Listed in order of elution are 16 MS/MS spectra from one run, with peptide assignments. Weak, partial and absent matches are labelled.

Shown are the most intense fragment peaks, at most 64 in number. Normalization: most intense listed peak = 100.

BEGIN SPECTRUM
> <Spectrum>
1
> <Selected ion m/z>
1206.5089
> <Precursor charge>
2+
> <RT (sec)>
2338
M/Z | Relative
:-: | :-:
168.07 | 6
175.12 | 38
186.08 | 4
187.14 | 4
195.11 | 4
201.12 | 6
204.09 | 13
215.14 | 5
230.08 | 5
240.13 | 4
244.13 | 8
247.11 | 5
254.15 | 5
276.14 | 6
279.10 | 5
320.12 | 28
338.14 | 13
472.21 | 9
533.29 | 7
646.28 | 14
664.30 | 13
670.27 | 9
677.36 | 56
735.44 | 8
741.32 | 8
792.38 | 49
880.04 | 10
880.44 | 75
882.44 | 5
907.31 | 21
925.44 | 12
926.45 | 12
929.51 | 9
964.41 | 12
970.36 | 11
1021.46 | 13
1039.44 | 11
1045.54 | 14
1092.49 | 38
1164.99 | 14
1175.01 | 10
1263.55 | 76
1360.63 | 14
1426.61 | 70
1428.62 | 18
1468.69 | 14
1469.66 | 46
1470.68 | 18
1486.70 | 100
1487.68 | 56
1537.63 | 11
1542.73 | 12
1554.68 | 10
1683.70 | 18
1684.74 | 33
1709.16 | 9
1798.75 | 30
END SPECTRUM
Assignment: SSYM[+15.9949]KDEQYGNANDDNSSTLR as its M+1 isotope
Confidence in the match: confident
Molecular formula: C96H147N29O42S
Peaks accounted for: 1263.55 y12, 1426.61 y13, 677.36 y6, 792.38 y7, 175.12 y1, 1092.49 y10, 1798.75 y16, 320.12 b3-H2O, 1021.46 y9, 664.30 b6-CH4SO, 338.14 b3, 1554.68 y14

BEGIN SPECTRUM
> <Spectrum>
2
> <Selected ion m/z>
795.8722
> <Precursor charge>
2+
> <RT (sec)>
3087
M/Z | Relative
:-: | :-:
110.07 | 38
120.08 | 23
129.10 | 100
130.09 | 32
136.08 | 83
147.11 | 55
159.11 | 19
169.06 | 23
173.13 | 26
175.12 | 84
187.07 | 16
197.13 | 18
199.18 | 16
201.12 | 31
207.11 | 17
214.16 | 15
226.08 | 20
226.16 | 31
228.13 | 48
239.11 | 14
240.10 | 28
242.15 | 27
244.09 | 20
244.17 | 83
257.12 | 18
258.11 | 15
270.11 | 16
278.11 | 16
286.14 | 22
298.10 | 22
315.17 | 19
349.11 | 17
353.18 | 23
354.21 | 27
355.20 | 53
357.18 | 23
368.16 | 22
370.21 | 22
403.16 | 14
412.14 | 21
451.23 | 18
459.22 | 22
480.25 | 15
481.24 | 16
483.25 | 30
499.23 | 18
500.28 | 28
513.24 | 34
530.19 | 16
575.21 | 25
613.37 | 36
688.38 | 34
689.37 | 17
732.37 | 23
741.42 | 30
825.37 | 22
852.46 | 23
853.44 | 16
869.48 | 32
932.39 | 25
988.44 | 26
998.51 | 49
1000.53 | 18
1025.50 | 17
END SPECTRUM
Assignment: EGENYEQQLQQPK
Confidence in the match: confident
Molecular formula: C67H103N19O26
Peaks accounted for: 129.10 y1-H2O, 136.08 imm Y, 244.17 y2, 147.11 y1, 355.20 y3-NH3, 998.51 y8, 613.37 y5, 130.09 y1-NH3, 869.48 y7, 226.16 y2-H2O, 483.25 y4-NH3, 741.42 y6, 500.28 y4, 354.21 y3-H2O, 575.21 b5-H2O, 169.06 b2-H2O, 852.46 y7-NH3, 370.21 int. QQL, 298.10 b3-H2O, 412.14 b4-H2O, 187.07 b2

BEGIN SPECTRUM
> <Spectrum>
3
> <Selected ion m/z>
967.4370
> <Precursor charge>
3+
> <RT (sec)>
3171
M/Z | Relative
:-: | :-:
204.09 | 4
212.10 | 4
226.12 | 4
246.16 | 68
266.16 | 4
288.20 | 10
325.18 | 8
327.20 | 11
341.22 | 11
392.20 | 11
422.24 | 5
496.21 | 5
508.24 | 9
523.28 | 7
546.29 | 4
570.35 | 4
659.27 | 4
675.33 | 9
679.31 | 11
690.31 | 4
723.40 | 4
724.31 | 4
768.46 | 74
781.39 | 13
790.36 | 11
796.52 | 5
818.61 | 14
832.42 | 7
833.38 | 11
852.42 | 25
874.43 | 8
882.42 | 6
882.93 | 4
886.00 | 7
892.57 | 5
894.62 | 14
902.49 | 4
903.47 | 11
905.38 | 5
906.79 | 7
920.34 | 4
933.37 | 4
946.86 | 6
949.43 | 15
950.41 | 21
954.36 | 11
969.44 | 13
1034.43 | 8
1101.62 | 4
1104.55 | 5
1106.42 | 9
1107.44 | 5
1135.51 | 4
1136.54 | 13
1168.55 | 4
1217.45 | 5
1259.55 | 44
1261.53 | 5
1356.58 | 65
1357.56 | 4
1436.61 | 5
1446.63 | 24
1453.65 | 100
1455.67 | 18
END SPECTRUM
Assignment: VIQWC[+57.0215]TYHKDDPPPQEDDENKER as its M+1 isotope
Confidence in the match: probable
Molecular formula: C124H183N35O44S
Peaks accounted for: 1453.65 y12, 1356.58 y11, 1259.55 y10, 1446.63 b11, 790.36 y6, 341.22 b3, 675.33 y5, 1034.43 y8, 1436.61 y12-NH3, 905.38 y7, 496.21 int. HKDD, 546.29 y4

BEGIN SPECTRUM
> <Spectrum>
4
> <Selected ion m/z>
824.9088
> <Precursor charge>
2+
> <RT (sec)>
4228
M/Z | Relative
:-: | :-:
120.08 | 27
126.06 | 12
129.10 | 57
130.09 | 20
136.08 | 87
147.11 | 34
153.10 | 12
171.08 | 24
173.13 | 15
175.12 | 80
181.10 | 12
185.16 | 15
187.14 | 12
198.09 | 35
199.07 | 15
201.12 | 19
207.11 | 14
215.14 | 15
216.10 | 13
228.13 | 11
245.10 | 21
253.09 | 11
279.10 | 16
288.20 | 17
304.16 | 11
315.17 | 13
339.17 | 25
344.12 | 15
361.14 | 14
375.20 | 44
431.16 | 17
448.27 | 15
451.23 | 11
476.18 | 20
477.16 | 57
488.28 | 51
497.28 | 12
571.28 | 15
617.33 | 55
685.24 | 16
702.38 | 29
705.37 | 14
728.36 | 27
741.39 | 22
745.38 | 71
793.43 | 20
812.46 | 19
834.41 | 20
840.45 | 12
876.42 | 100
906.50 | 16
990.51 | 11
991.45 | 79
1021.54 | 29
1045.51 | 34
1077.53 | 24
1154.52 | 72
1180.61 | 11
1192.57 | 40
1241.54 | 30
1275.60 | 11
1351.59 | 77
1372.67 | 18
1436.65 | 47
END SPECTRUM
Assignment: VLPM[+15.9949]N[+0.9840]SGVEAGETSIK
Confidence in the match: probable
Molecular formula: C69H117N17O27S
Peaks accounted for: 129.10 y1-H2O, 1436.65 y14, 1192.57 y12, 147.11 y1, 1077.53 y11, 130.09 y1-NH3, 834.41 y8, 185.16 a2, 448.27 y4, 705.37 y7, 1275.60 y13-CH4SO, 990.51 y10

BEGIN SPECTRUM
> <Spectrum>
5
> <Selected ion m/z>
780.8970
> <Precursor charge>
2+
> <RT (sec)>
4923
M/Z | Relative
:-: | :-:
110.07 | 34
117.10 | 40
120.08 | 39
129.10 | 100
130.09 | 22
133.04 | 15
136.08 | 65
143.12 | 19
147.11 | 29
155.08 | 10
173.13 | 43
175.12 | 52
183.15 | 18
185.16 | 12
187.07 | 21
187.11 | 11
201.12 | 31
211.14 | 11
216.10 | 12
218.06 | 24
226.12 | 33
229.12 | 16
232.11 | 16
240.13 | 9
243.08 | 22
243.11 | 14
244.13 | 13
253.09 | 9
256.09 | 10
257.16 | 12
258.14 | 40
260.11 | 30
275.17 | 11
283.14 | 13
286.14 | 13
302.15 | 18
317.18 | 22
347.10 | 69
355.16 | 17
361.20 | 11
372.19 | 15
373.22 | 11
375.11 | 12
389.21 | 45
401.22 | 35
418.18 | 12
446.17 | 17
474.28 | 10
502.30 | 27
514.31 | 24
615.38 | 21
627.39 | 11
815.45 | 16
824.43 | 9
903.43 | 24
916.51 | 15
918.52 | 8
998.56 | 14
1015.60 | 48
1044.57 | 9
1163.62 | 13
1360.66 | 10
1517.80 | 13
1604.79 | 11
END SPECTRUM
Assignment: SISNDQTQNVLWR
Confidence in the match: probable
Molecular formula: C66H105N21O23
Peaks accounted for: 175.12 y1, 173.13 a2, 201.12 b2, 815.45 y6, 916.51 y7, 361.20 y2, 474.28 y3, 1360.66 y11, 1044.57 y8

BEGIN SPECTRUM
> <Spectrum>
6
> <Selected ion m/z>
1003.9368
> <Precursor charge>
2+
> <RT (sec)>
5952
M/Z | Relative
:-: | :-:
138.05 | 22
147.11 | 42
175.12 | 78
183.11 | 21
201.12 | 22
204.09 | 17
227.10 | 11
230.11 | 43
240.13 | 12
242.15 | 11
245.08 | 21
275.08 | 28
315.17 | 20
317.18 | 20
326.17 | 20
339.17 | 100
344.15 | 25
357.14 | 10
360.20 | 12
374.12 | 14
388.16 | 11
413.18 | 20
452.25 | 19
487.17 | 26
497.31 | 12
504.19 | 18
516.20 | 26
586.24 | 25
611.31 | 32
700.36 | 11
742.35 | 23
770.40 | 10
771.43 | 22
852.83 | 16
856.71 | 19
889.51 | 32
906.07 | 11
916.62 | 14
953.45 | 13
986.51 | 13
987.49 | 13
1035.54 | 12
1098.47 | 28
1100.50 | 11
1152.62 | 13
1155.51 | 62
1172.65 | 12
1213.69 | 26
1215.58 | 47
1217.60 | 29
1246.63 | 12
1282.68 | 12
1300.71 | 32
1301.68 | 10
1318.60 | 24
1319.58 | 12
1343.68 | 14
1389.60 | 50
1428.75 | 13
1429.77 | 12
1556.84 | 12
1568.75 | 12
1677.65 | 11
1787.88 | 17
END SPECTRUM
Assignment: TQNC[+57.0215]IAYGPGSDMFESTK as its M+1 isotope
Confidence in the match: confident
Molecular formula: C84H128N22O31S2
Peaks accounted for: 1155.51 y11, 1389.60 y13, 230.11 b2, 147.11 y1, 611.31 y5, 1098.47 y10, 487.17 b4-NH3, 344.15 b3, 742.35 y6, 317.18 y3-H2O, 504.19 b4, 388.16 int. NC[+57.0215]I, 357.14 int. PGSD

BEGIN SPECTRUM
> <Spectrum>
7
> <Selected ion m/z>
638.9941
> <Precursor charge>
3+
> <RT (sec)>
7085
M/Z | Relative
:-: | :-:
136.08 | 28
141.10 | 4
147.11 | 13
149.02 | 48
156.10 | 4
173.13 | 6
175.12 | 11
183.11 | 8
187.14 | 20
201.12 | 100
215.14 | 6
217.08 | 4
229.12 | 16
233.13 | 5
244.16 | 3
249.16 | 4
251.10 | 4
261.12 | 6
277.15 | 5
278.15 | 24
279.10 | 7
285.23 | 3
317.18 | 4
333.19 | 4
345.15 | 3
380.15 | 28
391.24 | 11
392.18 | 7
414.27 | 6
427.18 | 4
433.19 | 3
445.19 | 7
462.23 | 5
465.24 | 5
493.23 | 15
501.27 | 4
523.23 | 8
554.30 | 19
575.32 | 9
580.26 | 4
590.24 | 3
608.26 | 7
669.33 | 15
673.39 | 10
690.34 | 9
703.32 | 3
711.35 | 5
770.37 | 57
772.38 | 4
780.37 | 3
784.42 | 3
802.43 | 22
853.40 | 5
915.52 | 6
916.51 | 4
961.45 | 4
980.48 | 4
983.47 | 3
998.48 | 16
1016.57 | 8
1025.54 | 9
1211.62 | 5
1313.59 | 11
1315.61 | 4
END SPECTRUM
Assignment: IPYVKPSEFYDIEASR as its M+1 isotope
Confidence in the match: probable
Molecular formula: C89H132N20O27
Peaks accounted for: 136.08 imm Y, 175.12 y1, 1313.59 y11, 690.34 y6, 575.32 y5, 462.23 y4, 853.40 y7, 333.19 y3

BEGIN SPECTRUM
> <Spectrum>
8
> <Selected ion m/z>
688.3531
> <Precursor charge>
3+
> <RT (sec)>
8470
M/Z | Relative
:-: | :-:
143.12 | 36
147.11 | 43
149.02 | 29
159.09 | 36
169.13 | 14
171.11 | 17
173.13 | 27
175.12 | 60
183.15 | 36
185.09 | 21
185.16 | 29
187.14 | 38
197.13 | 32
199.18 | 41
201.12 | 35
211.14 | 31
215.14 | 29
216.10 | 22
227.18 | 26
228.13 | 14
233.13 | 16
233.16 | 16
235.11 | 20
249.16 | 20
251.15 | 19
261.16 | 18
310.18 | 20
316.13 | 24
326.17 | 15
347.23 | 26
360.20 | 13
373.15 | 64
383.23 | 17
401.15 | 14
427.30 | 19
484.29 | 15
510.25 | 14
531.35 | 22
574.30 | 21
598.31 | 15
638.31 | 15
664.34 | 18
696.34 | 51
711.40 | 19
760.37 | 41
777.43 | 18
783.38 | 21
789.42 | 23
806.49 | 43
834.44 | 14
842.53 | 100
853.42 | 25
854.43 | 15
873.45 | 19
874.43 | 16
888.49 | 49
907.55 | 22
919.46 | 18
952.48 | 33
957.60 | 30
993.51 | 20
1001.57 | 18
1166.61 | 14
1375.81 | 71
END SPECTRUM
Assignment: YLHIHLSELPYPSFMSK as its M+1 isotope
Confidence in the match: possible
Peaks accounted for: 696.34 y6, 147.11 y1, 249.16 a2, 993.51 b8, 777.43 b6, 664.34 b5

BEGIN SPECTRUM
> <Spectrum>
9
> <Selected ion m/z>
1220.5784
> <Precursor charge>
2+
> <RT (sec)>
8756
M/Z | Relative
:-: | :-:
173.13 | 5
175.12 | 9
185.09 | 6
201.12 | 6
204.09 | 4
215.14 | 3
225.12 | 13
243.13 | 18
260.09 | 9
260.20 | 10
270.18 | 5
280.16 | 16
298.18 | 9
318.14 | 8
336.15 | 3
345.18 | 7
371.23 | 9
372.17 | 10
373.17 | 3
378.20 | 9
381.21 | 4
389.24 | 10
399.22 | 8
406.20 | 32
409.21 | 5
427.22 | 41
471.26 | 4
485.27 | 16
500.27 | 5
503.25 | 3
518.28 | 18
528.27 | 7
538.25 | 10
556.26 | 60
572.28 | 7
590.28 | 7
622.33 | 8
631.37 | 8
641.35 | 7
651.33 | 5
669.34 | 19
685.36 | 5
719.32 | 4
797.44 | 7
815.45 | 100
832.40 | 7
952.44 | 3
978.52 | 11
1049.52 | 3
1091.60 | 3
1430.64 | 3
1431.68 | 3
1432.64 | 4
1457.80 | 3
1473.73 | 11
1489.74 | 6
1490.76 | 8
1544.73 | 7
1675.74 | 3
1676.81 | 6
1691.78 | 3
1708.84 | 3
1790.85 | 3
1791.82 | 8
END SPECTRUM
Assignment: no peptide assigned

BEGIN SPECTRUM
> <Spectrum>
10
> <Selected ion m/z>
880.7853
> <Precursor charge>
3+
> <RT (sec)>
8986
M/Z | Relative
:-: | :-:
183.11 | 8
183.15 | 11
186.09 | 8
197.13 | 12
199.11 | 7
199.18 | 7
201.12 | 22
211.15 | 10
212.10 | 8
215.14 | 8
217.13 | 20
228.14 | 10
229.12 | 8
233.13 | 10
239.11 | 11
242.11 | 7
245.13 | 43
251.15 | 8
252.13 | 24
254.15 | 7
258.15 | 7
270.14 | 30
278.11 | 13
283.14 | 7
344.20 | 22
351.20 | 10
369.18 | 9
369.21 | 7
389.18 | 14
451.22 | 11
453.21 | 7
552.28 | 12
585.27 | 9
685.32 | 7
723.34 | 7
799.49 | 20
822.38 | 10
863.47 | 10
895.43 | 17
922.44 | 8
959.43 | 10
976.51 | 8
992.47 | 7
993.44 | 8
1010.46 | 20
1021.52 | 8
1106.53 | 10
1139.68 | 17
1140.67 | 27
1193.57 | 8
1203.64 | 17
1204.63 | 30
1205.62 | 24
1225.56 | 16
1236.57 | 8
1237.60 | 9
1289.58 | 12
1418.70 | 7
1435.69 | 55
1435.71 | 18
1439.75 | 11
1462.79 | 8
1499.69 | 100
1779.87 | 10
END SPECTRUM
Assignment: THVDVAGSAGDINVTPTAAPLLM[+15.9949]FAR
Confidence in the match: probable
Molecular formula: C115H186N32O37S
Peaks accounted for: 799.49 y7-CH4SO, 1010.46 b11, 895.43 b10, 1203.64 y11, 552.28 b5, 239.11 b2, 863.47 y7, 1237.60 b13, 453.21 b4

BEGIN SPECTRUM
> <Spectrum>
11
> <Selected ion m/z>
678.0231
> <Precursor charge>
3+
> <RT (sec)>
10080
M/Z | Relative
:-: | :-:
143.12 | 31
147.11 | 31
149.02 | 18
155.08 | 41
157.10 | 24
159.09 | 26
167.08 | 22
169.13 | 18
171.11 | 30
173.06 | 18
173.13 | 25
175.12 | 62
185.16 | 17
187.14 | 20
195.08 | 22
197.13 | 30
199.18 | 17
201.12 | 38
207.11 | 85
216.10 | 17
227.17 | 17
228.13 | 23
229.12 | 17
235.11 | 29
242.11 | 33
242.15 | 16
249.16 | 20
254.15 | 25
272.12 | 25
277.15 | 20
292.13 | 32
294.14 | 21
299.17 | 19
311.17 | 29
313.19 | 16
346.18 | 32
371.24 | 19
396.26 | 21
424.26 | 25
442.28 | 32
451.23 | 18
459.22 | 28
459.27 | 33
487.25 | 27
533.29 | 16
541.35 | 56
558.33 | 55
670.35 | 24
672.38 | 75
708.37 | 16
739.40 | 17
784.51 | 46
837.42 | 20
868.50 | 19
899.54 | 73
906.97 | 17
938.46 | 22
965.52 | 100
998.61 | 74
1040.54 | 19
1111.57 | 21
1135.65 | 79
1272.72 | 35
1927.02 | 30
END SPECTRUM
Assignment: AYGAGLLSSVAELQHALSDK as its M+2 isotope
Confidence in the match: probable
Molecular formula: C89H144N24O30
Peaks accounted for: 207.11 a2, 292.13 b3, 147.11 y1, 235.11 b2, 670.35 y6, 1111.57 y10, 1040.54 y9, 533.29 y5

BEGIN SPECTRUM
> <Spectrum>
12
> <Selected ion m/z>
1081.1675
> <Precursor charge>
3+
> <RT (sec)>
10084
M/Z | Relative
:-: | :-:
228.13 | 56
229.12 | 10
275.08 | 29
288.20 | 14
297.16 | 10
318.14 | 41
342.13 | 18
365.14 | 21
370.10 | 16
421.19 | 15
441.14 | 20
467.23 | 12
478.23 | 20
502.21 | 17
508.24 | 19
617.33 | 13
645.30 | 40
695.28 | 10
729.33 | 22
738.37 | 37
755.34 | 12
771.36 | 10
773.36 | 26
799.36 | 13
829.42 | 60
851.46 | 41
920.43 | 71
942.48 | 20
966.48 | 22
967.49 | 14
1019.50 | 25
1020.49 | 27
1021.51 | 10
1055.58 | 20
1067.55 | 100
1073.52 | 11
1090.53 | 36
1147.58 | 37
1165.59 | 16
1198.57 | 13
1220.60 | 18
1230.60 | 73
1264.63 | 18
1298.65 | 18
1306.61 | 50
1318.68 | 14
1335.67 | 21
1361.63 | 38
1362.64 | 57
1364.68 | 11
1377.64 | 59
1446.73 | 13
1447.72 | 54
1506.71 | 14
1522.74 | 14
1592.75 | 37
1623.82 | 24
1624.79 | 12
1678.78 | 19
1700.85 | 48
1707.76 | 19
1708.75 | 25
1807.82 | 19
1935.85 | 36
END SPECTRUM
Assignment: NINC[+57.0215]NLSYNLVEVDSQASEAVFQHMETK as its M+1 isotope
Confidence in the match: likely
Close rivals: NINC[+57.0215]NLSYN[+0.9840]LVEVDSQASEAVFQHMETK, unlikely
Deamidation and a 13C precursor both add about 1 Da.
Peaks accounted for (best match): 920.43 y7, 1377.64 y12, 228.13 b2, 1306.61 y11, 645.30 y5, 1361.63 y24-NH3++, 1592.75 y14, 1090.53 y9, 1935.85 y17, 773.36 y6, 1708.75 y15 isotope, 1019.50 y8, 729.33 b6, 365.14 int. SYN, 478.23 int. NLSY, 1707.76 y15, 508.24 y4, 502.21 b4, 755.34 y6-H2O, 1073.52 y9-NH3

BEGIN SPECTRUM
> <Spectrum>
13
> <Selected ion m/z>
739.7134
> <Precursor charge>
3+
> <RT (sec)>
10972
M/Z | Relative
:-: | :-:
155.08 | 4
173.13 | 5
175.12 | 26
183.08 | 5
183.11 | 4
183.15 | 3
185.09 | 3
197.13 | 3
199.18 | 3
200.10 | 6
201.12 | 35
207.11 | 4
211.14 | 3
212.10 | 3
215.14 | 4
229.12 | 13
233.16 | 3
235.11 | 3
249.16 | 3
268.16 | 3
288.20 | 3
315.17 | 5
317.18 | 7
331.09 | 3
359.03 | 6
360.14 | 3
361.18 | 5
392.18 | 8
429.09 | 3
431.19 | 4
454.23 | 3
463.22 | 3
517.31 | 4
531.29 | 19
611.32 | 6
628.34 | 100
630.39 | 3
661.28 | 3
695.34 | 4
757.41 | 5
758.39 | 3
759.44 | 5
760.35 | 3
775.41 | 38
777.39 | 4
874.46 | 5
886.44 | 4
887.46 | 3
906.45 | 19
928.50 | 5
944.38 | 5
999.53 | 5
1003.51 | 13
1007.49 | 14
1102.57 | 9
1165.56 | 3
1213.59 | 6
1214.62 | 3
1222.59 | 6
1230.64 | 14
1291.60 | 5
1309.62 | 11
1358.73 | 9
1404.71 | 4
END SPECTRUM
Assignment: AQWTEELKQVEDEIQTLR as its M+1 isotope
Confidence in the match: confident
Molecular formula: C96H154N26O34
Peaks accounted for: 175.12 y1, 1230.64 y10, 1003.51 y8, 1102.57 y9, 1358.73 y11, 200.10 b2, 874.46 y7, 183.08 b2-NH3, 517.31 y4, 360.14 int. TEE, 630.39 y5, 288.20 y2

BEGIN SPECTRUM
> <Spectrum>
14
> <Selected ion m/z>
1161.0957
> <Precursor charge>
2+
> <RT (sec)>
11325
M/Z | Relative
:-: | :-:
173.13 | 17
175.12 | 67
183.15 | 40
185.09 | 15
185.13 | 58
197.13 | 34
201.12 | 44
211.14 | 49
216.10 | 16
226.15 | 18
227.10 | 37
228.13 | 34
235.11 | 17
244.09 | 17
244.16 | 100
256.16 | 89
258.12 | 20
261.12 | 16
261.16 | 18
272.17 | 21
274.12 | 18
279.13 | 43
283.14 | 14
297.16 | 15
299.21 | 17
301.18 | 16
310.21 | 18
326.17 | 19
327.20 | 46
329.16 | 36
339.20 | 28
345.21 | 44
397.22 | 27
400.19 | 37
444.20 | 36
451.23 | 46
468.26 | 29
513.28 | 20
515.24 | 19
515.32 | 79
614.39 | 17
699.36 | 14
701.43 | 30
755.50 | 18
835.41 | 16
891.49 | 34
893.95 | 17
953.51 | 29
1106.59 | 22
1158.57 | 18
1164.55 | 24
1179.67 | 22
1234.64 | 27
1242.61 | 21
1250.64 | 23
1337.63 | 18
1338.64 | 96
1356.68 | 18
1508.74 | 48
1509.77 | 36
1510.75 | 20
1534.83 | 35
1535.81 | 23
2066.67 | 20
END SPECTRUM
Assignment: ALAAWWLSNESSLNYVGLTPK as its M+1 isotope
Confidence in the match: probable
Close rivals: ALAAWWLSN[+0.9840]ESSLNYVGLTPK, unlikely
Deamidation and a 13C precursor both add about 1 Da.
Molecular formula: C108H162N26O31
Peaks accounted for (best match): 244.16 y2, 256.16 b3, 515.32 y5, 185.13 b2, 1508.74 y14, 327.20 b4, 345.21 y3, 444.20 int. AWW, 329.16 int. AAW, 891.49 y8, 513.28 b5, 226.15 y2-H2O, 614.39 y6, 299.21 a4, 699.36 b6

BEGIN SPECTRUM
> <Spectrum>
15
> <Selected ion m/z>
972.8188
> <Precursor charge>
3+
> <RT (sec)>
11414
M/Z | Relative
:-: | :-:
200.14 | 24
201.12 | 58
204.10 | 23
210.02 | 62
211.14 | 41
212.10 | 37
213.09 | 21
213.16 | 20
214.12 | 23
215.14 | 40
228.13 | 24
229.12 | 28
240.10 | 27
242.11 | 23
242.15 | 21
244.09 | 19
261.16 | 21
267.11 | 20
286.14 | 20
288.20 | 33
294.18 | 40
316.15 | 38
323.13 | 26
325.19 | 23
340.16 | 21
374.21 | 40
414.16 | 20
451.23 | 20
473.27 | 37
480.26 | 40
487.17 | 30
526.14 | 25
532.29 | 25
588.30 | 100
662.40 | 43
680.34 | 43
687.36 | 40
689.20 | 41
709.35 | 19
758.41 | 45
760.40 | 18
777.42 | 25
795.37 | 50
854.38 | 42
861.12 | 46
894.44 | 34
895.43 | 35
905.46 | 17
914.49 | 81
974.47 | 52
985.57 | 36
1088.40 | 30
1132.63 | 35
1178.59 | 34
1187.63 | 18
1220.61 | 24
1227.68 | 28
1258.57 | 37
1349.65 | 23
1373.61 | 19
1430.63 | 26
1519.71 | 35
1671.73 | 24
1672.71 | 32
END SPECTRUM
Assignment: VKPIYVDVAFLPGSGN[+0.9840]SNYVDAEWFK
Confidence in the match: probable
Molecular formula: C138H198N30O40
Peaks accounted for: 588.30 int. PIYVD, 795.37 y6, 680.34 y5, 211.14 b2-NH3, 374.21 int. PIY, 480.26 y3, 294.18 y2, 1258.57 y10, 473.27 int. PIYV, 985.57 b9, 1132.63 b10, 894.44 y7, 1430.63 y12, 1671.73 y15, 242.11 int. PGS, 414.16 int. PGSGN[+0.9840], 286.14 int. DVA, 1373.61 y11

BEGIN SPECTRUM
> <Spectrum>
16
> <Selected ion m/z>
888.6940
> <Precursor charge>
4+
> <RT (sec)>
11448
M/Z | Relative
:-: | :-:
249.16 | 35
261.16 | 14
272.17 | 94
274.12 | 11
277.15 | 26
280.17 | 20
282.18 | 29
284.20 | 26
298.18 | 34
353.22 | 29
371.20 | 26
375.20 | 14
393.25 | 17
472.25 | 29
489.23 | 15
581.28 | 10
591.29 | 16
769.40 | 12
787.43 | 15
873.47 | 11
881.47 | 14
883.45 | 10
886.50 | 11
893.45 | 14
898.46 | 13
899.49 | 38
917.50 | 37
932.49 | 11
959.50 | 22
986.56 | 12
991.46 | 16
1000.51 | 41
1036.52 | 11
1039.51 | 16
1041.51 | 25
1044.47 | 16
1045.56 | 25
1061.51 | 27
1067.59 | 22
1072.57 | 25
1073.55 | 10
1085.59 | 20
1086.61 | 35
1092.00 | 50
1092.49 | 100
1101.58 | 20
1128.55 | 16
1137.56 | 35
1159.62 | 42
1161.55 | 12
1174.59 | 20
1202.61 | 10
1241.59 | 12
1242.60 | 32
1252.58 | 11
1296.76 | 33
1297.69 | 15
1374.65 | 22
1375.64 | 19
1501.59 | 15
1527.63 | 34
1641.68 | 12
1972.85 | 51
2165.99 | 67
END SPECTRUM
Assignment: GILFGQTSIPAIAVPLSLMNC[+57.0215]DDHSNDVLTHSK as its M+1 isotope
Confidence in the match: likely
Peaks accounted for: 2165.99 y19-NH3, 1972.85 y17, 1092.00 y19++, 1000.51 y9, 899.49 b9-H2O, 917.50 b9, 1137.56 y10, 1527.63 y13, 298.18 int. SIP, 282.18 int. IPA, 472.25 y4, 284.20 b3, 371.20 y3, 1067.59 b11-H2O, 1085.59 b11, 280.17 int. SIP-H2O, 1641.68 y14, 1252.58 y11

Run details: The biological material was derived from Schistosoma mansoni. Sample conditions: material: male head; time: adult, 45 days after mouse infection; sex: male. The proteins underwent trypsin digestion.